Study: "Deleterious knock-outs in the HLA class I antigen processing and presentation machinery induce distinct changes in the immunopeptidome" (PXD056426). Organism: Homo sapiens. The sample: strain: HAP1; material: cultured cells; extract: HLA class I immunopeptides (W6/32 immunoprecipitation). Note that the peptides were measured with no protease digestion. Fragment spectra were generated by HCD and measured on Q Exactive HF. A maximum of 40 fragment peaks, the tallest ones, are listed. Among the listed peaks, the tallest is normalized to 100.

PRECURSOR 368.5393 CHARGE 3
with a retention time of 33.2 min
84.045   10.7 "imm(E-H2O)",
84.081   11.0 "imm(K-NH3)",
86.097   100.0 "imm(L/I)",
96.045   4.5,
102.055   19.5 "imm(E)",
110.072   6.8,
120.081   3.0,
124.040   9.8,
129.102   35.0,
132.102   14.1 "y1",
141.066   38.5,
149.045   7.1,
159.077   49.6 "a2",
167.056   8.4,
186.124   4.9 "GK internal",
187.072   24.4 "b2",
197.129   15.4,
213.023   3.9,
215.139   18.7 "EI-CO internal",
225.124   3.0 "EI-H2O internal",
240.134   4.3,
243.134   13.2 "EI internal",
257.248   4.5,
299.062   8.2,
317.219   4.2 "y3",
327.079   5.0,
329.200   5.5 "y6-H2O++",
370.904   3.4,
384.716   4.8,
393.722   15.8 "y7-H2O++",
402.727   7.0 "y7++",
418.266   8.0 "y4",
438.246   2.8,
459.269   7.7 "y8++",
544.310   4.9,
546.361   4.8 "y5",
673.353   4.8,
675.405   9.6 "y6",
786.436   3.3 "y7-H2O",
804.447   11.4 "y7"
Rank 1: GEIEEKTGKL (99%)
Calculated mass: 1102.5870 Da | Backbone bonds with an ion: 7 of 9 | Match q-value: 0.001 | Protein: Inositol hexakisphosphate and diphosphoinositol-pentakisphosphate kinase 1 (PPIP5K1, Q6PFW1) | Residues: 461-470 | Stretches of unproven order: G1-E2, G8-K9